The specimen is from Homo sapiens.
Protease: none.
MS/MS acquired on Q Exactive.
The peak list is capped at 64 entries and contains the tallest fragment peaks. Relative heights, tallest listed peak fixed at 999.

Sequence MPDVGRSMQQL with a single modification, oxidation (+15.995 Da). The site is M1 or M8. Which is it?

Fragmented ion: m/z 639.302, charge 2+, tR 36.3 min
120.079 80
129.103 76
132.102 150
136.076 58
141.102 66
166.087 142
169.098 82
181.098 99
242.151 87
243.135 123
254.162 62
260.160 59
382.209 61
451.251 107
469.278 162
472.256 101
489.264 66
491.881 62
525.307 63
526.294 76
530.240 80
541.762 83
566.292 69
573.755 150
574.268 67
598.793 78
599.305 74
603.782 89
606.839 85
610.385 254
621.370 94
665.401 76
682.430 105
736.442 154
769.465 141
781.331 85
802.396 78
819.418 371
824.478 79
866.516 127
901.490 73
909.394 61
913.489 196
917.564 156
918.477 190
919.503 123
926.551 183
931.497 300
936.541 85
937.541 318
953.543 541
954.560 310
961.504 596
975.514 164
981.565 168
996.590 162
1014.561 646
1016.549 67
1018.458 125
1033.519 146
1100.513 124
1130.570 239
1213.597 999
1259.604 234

Site: M1. Peptide: M[Oxidation]PDVGRSMQQL. The ions y7 at 819.418, y8 at 918.477 and y10 at 1130.570 fit M1 and not M8.

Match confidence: secure
Fragment ions: y1 at 132.102; b2-CH4SO at 181.098; y2-H2O at 242.151; y2-NH3 at 243.135; y2 at 260.160; b10^2 at 573.755; y7-NH3 at 802.396; y7 at 819.418; y8 at 918.477; b9 at 1018.458; y9 at 1033.519; y10 at 1130.570